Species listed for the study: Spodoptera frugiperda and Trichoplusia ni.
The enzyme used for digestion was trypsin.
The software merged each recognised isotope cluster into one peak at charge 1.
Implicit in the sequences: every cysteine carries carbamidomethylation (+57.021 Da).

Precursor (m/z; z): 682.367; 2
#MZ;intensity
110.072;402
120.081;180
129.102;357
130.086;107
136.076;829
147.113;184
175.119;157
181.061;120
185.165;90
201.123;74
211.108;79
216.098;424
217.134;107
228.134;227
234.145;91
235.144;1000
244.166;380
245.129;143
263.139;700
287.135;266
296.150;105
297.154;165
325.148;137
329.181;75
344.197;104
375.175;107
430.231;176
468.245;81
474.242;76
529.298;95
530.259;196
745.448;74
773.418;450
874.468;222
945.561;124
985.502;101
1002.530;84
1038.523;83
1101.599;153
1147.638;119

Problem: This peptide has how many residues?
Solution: Number of residues: 12.

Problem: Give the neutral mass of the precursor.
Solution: M = (m/z − 1.00728) × 2 = 1362.719 Da.

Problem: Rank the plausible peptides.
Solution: YVVQTPFVGEPK
Confidence in the match: 99%
Close rivals: none

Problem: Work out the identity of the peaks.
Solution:
* 120.081 = Imm-F
* 129.102 = y1-H2O
* 130.086 = y1-NH3
* 136.076 = Imm-Y
* 147.113 = y1
* 228.134 = int(VQ)
* 235.144 = a2
* 244.166 = y2
* 245.129 = b2-H2O
* 263.139 = b2
* 329.181 = int(VQT)
* 344.197 = b3-H2O
* 430.231 = y4
* 529.298 = y5
* 530.259 = int(PFVGE)
* 773.418 = y7
* 874.468 = y8
* 985.502 = y9-NH3
* 1002.530 = y9
* 1101.599 = y10